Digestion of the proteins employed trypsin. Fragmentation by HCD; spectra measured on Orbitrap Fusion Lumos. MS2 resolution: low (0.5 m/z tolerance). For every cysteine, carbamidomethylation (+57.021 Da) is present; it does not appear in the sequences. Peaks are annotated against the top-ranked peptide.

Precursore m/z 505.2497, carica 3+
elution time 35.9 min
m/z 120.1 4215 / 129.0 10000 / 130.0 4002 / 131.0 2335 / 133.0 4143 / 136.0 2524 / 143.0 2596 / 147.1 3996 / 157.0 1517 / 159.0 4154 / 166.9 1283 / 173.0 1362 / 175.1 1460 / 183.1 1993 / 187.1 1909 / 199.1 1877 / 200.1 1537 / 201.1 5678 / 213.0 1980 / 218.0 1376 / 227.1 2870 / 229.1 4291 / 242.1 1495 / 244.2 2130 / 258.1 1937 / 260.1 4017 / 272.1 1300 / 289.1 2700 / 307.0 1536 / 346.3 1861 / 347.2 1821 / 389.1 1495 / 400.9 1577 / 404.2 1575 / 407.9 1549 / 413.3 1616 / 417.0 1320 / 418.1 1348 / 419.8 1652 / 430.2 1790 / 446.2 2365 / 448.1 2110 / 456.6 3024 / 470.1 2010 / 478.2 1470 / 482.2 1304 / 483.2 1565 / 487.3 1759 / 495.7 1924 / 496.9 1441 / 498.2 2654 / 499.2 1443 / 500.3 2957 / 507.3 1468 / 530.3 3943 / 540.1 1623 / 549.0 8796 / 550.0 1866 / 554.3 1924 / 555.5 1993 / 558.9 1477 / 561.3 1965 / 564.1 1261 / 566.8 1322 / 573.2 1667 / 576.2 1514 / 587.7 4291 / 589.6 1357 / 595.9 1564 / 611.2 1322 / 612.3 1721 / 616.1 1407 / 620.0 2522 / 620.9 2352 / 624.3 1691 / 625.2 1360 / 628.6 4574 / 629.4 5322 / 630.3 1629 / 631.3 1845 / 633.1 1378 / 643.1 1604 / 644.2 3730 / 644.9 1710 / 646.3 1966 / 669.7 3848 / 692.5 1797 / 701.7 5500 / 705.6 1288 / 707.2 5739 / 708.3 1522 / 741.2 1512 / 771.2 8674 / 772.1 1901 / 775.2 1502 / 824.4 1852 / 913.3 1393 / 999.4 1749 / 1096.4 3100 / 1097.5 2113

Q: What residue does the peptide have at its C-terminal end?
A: K = lysine.

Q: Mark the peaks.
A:
- y1-H2O+, 129.0
- y1+, 147.1
- b2+, 159.0
- y2-H2O+, 242.1
- b3+, 258.1
- y2+, 260.1
- y3+, 389.1
- b4+, 418.1
- y4+, 446.2
- y8++, 456.6
- b9++, 478.2
- y9++, 500.3
- y10++, 549.0
- y11++, 628.6
- y6+, 646.3
- y13++, 707.2
- y7+, 775.2
- y9+, 999.4
- y10+, 1096.4
- y10+ M+1, 1097.5

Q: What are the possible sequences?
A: TGVCPSHESLGELK
Confidence: almost certain
Close rivals: nothing close

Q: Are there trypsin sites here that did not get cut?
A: There are none.